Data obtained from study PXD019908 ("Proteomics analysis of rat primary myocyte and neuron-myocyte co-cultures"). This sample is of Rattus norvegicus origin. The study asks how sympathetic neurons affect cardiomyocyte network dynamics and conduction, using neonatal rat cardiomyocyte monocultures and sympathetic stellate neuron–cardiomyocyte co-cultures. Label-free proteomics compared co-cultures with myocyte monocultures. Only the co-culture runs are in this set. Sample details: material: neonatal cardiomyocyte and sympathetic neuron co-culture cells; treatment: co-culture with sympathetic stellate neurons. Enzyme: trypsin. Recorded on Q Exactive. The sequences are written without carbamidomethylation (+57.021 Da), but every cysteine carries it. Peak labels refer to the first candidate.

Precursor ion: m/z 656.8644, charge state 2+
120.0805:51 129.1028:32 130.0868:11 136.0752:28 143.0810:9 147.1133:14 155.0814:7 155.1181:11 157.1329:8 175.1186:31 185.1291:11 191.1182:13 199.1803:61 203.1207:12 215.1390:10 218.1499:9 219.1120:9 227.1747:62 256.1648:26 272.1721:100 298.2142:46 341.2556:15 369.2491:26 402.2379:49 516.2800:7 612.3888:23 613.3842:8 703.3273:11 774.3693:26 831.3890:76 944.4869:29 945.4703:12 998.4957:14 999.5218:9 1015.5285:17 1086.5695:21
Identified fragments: y1-18 at 129.1028, y1-17 at 130.0868, AA internal at 143.0810, y1 at 147.1133, LA-28 internal at 157.1329, LA internal at 185.1291, a2 at 199.1803, y2 at 218.1499, b2 at 227.1747, LAA internal at 256.1648, b3 at 298.2142, a4 at 341.2556, b4 at 369.2491, y4 at 402.2379, y5 at 516.2800, y8 at 774.3693, y9 at 831.3890, y10 at 944.4869, y11-17 at 998.4957, y11 at 1015.5285, y12 at 1086.5695
Candidate peptides:
  LLAALGGNSNPSAK: 0.99
Mods: none; Calculated mass: 1311.7147 Da; Backbone bonds with an ion: 9 of 13; Specificity: one end was not made by the enzyme; Residues whose order the peaks leave open: G7-S9, P11-S12